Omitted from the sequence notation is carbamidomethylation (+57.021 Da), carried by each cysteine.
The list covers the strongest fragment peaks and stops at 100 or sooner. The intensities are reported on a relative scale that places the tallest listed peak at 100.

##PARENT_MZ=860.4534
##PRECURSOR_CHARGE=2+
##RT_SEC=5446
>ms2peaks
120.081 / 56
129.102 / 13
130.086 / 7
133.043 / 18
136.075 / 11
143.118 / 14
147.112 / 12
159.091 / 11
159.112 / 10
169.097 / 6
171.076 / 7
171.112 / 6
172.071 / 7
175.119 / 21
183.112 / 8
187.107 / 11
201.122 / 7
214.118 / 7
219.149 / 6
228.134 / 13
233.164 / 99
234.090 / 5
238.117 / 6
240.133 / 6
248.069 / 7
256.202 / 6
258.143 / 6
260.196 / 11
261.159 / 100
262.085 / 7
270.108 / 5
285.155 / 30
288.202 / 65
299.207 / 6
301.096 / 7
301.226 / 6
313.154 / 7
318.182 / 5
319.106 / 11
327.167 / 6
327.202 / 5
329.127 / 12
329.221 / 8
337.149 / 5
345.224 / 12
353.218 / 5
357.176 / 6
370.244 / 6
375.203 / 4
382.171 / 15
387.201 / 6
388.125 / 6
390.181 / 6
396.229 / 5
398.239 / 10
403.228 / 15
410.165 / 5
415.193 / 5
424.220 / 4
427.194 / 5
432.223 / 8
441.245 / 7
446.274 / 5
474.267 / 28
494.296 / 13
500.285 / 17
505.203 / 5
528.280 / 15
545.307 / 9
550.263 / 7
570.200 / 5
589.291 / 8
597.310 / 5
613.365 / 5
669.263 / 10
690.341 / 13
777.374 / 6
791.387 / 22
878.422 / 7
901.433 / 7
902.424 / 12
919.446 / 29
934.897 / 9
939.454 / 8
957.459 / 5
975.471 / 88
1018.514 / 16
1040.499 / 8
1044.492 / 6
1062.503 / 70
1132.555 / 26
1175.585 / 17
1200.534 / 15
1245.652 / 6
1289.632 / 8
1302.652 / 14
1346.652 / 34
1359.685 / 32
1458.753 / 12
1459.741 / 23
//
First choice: IFIGNLSPTSTADDLR, almost certain, 99%
Elemental formula: C75H122N20O26
Calculated monoisotopic mass: 1718.8839 Da
Mass error: +4.8 ppm
Protein match: RNA binding motif protein 4.2 (rbm4.2, Q803F7)
Protein positions: 4-19
Residues the ladder does not order: I1-F2, A12-D13
Assignments:
| m/z | ion |
|---|---|
| 120.081 | imm(F) |
| 143.118 | internal IG-CO |
| 171.112 | internal IG |
| 172.071 | internal GN |
| 175.119 | y1+ |
| 183.112 | internal LS-H2O |
| 201.122 | internal LS |
| 228.134 | internal NL |
| 233.164 | a2+ |
| 261.159 | b2+ |
| 285.155 | internal IGN |
| 288.202 | y2+ |
| 318.182 | internal FIG |
| 398.239 | internal IGNL |
| 403.228 | y3+ |
| 432.223 | internal FIGN |
| 528.280 | b5-NH3+ |
| 545.307 | b5+ |
| 589.291 | y5+ |
| 690.341 | y6+ |
| 777.374 | y7+ |
| 878.422 | y8+ |
| 957.459 | y9-H2O+ |
| 975.471 | y9+ |
| 1044.492 | y10-H2O+ |
| 1062.503 | y10+ |
| 1175.585 | y11+ |
| 1289.632 | y12+ |
| 1346.652 | y13+ |
| 1459.741 | y14+ |

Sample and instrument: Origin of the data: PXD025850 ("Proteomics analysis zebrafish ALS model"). Sample species: Danio rerio. Recorded for this sample: material: whole larvae; time: 6 days post fertilization. Digestion enzyme: trypsin. Mass spectrometer used: Q Exactive.